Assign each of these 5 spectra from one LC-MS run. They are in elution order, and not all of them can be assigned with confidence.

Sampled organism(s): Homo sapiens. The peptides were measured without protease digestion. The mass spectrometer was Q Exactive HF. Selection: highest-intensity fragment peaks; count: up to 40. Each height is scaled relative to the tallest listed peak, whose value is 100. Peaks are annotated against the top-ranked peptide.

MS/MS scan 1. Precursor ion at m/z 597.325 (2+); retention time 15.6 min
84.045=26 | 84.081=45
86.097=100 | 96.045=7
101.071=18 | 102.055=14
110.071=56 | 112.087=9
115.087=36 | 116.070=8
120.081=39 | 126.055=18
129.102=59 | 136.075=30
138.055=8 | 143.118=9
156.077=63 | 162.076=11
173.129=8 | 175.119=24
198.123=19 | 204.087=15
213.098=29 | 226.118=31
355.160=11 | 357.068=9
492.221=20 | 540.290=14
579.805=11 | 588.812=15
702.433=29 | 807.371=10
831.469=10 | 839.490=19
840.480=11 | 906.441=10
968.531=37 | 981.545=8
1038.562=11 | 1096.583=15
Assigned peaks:
mz,ion
156.077,y1 +H
213.098,y2 +G
839.490,y7
968.531,y8 +E
1096.583,y9 +Q
226.118,b2 +PQ
355.160,b3 +E
981.545,b8
1038.562,b9 +G
540.290,y9-NH3^2
198.123,a2
588.812,precursor-NH3^2
84.045,imm. E-H2O
86.097,imm. L/I
101.071,imm. Q
102.055,imm. E
110.071,imm. H
112.087,imm. R-NH3
Plausible peptides:
1. PQEMLRLLGH (almost certain)
Share of listed intensity explained: 54%
Taxon: Homo sapiens

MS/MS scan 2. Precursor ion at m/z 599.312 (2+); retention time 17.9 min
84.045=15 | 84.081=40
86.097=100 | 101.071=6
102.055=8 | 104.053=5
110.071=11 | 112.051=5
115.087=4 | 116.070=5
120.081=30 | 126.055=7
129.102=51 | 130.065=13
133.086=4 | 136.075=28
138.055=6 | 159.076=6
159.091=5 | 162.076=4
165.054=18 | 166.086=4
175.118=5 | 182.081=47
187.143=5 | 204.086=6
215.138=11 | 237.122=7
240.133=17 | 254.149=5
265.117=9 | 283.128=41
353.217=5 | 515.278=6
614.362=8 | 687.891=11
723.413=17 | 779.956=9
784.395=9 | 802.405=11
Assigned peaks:
mz,ion
182.081,y1 +Y
283.128,y2 +T
159.076,b2 +AS
515.278,b5 +VKE
802.405,b7 +WT
265.117,y2-H2O
240.133,b3-H2O
784.395,b7-H2O
187.143,int TI-CO
215.138,int TI
84.045,imm. E-H2O
84.081,imm. K-NH3
86.097,imm. L/I
102.055,imm. E
136.075,imm. Y
159.091,imm. W
Plausible peptides:
1. ASVKEWTITY (highly likely)
Share of listed intensity explained: 59%
Taxon: Homo sapiens

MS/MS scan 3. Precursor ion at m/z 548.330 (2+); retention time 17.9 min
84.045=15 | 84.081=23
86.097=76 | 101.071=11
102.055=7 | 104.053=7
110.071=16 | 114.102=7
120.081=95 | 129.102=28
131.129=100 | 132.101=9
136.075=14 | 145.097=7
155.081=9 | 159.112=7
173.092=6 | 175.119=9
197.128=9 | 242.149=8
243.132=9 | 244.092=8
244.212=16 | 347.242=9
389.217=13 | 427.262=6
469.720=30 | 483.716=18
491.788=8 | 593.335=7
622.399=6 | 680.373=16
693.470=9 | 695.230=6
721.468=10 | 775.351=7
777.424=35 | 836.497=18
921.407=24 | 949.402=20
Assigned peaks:
mz,ion
132.101,y1 +I
622.399,b5
721.468,b6 +V
836.497,b7 +D
242.149,y2-H2O
243.132,y2-NH3
427.262,y7-H2O^2
84.045,a1
197.128,a2
84.081,imm. K-NH3
86.097,imm. L/I
101.071,imm. Q
Plausible peptides:
1. (-17.03)-QIRKIVDQI (almost certain)
Share of listed intensity explained: 27%

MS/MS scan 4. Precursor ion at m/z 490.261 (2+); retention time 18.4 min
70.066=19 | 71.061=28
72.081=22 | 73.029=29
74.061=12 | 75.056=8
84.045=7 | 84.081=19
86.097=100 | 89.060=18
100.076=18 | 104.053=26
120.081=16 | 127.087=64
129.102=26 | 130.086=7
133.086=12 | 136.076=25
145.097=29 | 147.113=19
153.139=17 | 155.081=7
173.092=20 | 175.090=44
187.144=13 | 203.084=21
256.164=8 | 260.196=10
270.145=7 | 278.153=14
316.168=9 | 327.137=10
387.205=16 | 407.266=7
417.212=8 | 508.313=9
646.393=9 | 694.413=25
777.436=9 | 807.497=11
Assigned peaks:
mz,ion
147.113,y1 +K
278.153,y2 +M
646.393,y6
777.436,y7 +M
203.084,b2 +AM
129.102,y1-H2O
130.086,y1-NH3
175.090,a2
256.164,int AIA
316.168,int MAI
387.205,int MAIA
84.081,imm. K-NH3
86.097,imm. L/I
104.053,imm. M
Plausible peptides:
1. AMMAIAIMK (almost certain)
Share of listed intensity explained: 42%
Taxon: Homo sapiens

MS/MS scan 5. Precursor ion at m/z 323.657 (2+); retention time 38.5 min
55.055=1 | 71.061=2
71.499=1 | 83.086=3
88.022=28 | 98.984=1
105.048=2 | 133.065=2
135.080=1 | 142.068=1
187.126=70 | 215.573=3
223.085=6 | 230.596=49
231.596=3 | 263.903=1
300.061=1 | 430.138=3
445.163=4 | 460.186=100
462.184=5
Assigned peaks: nothing assigned
Plausible peptides: unknown